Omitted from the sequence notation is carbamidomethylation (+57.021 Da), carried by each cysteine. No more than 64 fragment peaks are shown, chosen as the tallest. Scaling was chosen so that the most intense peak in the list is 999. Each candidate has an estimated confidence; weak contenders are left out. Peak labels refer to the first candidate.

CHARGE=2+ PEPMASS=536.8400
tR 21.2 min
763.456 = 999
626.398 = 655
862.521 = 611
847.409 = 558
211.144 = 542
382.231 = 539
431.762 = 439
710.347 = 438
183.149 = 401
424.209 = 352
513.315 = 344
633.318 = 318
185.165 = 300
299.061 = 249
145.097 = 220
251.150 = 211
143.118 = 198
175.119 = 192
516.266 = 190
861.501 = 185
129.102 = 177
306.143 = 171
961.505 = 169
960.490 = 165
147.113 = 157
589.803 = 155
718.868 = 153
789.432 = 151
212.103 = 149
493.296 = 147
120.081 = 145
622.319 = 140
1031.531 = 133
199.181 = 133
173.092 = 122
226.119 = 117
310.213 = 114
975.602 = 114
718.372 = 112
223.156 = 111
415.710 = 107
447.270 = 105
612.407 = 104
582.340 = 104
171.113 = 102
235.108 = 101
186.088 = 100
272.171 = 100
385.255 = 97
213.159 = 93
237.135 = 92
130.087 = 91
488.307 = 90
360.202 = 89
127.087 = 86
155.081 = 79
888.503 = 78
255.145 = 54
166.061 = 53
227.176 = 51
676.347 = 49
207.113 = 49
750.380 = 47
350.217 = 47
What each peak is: 175.119 = y1, 272.171 = y2, 385.255 = y3, 513.315 = y4, 626.398 = y5, 763.456 = y6, 382.231 = y6^2, 862.521 = y7, 431.762 = y7^2, 975.602 = y8, 488.307 = y8^2, 211.144 = b2, 310.213 = b3, 447.270 = b4, 255.145 = y2-NH3, 183.149 = a2, 185.165 = int. LV-CO, 213.159 = int. LV, 223.156 = int. HL-CO, 237.135 = int. VH, 251.150 = int. HL, 350.217 = int. LVH
Match: PLVHLQLPR
Confidence: fairly confident
Lower-ranked matches: none
Modified residues: none | Monoisotopic mass: 1071.6553 Da | Intensity explained: 49% | Backbone bonds with an ion: 8 of 8 | Residues whose order the peaks leave open: none
Probable co-eluting peptide: ATGISFAIHGNFSGTK [z=3] - 147.113 = y1, 173.092 = b2, 710.347 = y7, 847.409 = y8, 960.490 = y9, 1031.531 = y10

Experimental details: The sample was taken from Homo sapiens. Sample conditions: run type: fraction series; strain: HEK293; material: cells; fraction: 20. Peptides were generated by digestion with trypsin. Ion dissociation was performed by HCD.